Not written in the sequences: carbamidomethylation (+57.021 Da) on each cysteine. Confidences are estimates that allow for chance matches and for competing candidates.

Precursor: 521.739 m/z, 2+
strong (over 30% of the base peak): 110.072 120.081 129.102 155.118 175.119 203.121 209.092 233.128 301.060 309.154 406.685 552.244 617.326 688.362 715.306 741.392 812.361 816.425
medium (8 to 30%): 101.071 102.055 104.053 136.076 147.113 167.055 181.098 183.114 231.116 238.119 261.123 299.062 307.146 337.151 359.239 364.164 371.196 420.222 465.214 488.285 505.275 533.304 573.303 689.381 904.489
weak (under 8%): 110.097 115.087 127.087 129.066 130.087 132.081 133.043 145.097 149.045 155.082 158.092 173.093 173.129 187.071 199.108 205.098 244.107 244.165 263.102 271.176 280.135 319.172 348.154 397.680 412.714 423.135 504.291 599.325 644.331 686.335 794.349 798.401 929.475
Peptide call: VMPYSTGCK
Confidence in the match: 99%
Close rivals: none in contention
PTMs: only the fixed ones
Theoretical neutral mass: 1041.4623 Da
Ions assigned:
104.053  Imm-M
129.102  y1-18
130.087  y1-17
133.043  Imm-C(cam)
136.076  Imm-Y
147.113  y1
203.121  a2
231.116  b2
307.146  y2
348.154  internal PYS
364.164  y3
397.680  y7-18^2
406.685  y7^2
465.214  y4
552.244  y5
715.306  y6
794.349  y7-18
812.361  y7

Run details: The proteins underwent trypsin digestion. Spectrometer: Q Exactive.